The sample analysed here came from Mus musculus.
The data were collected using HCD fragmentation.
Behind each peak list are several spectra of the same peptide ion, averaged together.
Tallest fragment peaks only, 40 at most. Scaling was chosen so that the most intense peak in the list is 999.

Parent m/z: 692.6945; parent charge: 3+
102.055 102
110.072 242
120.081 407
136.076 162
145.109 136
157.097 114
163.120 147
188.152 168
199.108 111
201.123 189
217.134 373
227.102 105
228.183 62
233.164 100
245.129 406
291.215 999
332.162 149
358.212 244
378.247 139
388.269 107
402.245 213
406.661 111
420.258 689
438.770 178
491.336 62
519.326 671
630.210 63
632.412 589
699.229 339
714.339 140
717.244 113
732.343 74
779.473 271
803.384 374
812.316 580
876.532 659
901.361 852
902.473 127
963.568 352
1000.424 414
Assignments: y1 +K[+144.1021] 291.215 | y2 +E 420.258 | y3 +V 519.326 | y4 +L 632.412 | y5 +F 779.473 | y6 +P 876.532 | y6^2+ 438.770 | y7 +S 963.568 | b4 630.210 | b5 +S 717.244 | b7 +LA 901.361 | b8 +V 1000.424 | y2-H2O 402.245 | b5-H2O 699.229 | b6-H3PO4 732.343 | b6-H2O 812.316 | b7-H3PO4 803.384 | a1 188.152 | int. SL 201.123 | int. PF-CO 217.134 | int. PF 245.129 | int. SPF 332.162 | int. PFL 358.212 | Imm-E 102.055 | Imm-F 120.081 | cleaved tag 145.109
Ranking:
* [+144.1021]-AS[+79.9663]SC[+57.0215]SLAVISPFLVEK[+144.1021] - 50%
* [+144.1021]-ASS[+79.9663]C[+57.0215]SLAVISPFLVEK[+144.1021] - 45%
From protein: Receptor-interacting serine/threonine-protein kinase 2 (Ripk2, P58801)
Position in protein: 410-425
Organism: Mus musculus